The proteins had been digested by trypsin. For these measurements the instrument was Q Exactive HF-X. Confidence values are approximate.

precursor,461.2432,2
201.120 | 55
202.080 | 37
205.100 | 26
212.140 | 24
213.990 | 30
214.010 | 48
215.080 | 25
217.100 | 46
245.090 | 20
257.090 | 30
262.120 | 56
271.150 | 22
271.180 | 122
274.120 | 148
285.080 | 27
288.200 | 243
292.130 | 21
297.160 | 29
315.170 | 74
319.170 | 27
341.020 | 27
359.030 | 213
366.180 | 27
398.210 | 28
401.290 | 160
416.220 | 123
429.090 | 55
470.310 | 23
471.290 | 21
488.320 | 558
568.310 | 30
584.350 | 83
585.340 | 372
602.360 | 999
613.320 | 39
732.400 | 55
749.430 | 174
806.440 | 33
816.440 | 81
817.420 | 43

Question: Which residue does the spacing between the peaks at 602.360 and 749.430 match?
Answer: The match is phenylalanine (F): gap 147.070, residue mass 147.068.

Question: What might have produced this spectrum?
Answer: DGFNSLLR
How sure: high, 99%

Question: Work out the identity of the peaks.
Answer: y2 +LR = 288.200, y3 +L = 401.290, y4 +S = 488.320, y5 +N = 602.360, y6 +F = 749.430, y7 +G = 806.440, y2-NH3 = 271.180, y4-H2O = 470.310, y4-NH3 = 471.290, y5-H2O = 584.350, y5-NH3 = 585.340, y6-NH3 = 732.400, a3 = 292.130, internal NS = 202.080, internal FN = 262.120